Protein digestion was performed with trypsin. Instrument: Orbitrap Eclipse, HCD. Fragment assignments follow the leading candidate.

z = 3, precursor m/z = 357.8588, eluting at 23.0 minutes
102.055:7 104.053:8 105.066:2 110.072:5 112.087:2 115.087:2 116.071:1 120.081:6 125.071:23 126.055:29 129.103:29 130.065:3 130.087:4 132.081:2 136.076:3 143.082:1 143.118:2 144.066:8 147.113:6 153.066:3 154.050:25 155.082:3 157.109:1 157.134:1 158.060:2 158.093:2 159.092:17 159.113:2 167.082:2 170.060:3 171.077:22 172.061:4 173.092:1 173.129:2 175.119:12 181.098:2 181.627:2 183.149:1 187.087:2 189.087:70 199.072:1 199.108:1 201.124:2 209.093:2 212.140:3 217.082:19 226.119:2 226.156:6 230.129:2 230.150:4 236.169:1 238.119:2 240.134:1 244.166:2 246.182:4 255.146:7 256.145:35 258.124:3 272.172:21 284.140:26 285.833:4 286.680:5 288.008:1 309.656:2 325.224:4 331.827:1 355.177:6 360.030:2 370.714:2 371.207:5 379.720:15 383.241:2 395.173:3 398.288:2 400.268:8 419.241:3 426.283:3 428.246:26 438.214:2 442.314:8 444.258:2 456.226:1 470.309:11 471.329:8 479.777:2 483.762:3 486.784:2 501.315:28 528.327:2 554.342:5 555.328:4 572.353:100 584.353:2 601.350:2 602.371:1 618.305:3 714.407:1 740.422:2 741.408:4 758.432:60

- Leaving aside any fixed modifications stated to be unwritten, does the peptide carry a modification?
  Nope.

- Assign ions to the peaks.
  175.119,y1 +R
272.172,y2 +P
400.268,y3 +K
501.315,y4 +T
572.353,y5 +A
286.680,y5++
758.432,y6 +W
379.720,y6++
428.246,y7++ +P
285.833,y7+++
217.082,b2 +SE
157.109,y1-H2O
158.093,y1-NH3
255.146,y2-NH3
383.241,y3-NH3
554.342,y5-H2O
555.328,y5-NH3
740.422,y6-H2O
741.408,y6-NH3
370.714,y6-H2O++
371.207,y6-NH3++
419.241,y7-H2O++
483.762,y8-H2O++
199.072,b2-H2O
189.087,a2
155.082,internal AT-H2O
173.092,internal AT
212.140,internal TK-H2O
226.156,internal KP
230.129,internal WA-CO
230.150,internal TK
256.145,internal PW-CO
258.124,internal WA
284.140,internal PW
355.177,internal PWA
456.226,internal PWAT
102.055,immonium E
112.087,immonium R-NH3
159.092,immonium W

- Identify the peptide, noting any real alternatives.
  SEPWATKPR (confidence 99%)